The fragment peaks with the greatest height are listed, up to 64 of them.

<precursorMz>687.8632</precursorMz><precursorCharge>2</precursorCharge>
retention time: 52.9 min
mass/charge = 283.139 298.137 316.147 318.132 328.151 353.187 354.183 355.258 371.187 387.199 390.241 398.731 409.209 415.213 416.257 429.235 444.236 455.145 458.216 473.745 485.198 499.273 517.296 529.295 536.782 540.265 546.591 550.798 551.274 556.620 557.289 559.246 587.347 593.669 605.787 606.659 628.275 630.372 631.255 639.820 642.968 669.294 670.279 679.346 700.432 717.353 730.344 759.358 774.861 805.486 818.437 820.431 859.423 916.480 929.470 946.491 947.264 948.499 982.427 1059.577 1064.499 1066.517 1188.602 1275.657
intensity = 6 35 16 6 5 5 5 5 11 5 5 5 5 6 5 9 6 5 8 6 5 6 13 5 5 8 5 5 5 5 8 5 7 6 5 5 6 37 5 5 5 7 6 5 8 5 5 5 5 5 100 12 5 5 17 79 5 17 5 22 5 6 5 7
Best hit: VSEIQGMLQELK, very strong
Modifications: none | Elemental formula: C59H103N15O20S | Theoretical neutral mass: 1373.7225 Da | Bond coverage: 7 of 11 | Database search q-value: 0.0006 | Order not fixed by the main ion series: G6-M7, Q9-K12
Identified fragments: {"298.137": "b3-H2O", "316.147": "b3", "371.187": "int EIQ", "429.235": "b4", "473.745": "y8 2+", "517.296": "y4", "529.295": "a5", "540.265": "b5-NH3", "557.289": "b5", "630.372": "y5", "679.346": "prec-NH3 2+", "818.437": "y7", "929.470": "y8-NH3", "946.491": "y8", "1059.577": "y9", "1188.602": "y10", "1275.657": "y11"}

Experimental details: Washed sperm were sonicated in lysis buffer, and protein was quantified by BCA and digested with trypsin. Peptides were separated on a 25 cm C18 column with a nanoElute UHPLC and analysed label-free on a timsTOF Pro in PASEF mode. Sample conditions: organism: Macaca fascicularis; material: sperm. The proteins underwent trypsin digestion. Note that the instrument was timsTOF Pro.